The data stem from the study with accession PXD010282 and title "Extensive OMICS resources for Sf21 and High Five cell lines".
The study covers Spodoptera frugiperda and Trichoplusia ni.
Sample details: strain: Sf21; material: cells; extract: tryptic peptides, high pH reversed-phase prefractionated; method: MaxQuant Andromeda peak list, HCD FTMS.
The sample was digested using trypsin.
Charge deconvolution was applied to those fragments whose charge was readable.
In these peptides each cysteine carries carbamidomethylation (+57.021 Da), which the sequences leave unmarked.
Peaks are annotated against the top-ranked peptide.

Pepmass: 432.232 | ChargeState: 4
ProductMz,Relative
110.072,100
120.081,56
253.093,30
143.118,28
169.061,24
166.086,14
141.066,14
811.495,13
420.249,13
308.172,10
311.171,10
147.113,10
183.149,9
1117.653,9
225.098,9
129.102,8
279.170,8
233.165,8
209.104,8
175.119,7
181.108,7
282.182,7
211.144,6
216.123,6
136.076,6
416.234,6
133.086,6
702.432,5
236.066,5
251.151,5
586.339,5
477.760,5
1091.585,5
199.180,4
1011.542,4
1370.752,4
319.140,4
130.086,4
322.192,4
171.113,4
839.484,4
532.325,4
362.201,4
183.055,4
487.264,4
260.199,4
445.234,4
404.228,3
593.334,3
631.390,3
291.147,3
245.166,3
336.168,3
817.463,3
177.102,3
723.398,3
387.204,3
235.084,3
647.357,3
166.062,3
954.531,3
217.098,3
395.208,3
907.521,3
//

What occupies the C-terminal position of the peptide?
Phenylalanine, symbol F.

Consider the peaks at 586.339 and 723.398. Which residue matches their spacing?
Taking the difference yields 137.059, in agreement with histidine (H), residue mass 137.059.

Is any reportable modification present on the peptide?
No modifications to list.

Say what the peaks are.
110.072 [immonium H] | 120.081 [immonium F] | 143.118 [int GI-CO] | 166.086 [y1] | 169.061 [b2-H2O] | 171.113 [int GI] | 181.108 [int AH-CO] | 183.149 [int PL-CO] | 209.104 [int AH] | 211.144 [int PL] | 225.098 [int DH-CO] | 251.151 [int LH] | 253.093 [int DH] | 279.170 [y2] | 282.182 [int PLA] | 308.172 [int HVA] | 362.201 [y6++] | 416.234 [y3] | 445.234 [int HVAH] | 487.264 [y4] | 532.325 [int PLALH] | 586.339 [y5] | 631.390 [int PLALHV] | 723.398 [y6] | 907.521 [y8] | 1117.653 [y10]

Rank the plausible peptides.
EGGIDHPLALHVAHLF (confident, 99%)

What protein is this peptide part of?
Glutamate--cysteine ligase (LOC118262750, A0A9R0CV58, Spodoptera frugiperda), residues 391 to 406 (other genes whose proteins hold it: 1).

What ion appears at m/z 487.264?
It is y4 at m/z 487.264: the last 4 residues (AHLF), charge 1+.

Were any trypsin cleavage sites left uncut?
Zero missed sites.

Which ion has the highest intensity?
That's immonium H at m/z 110.072, in other words the immonium ion of histidine.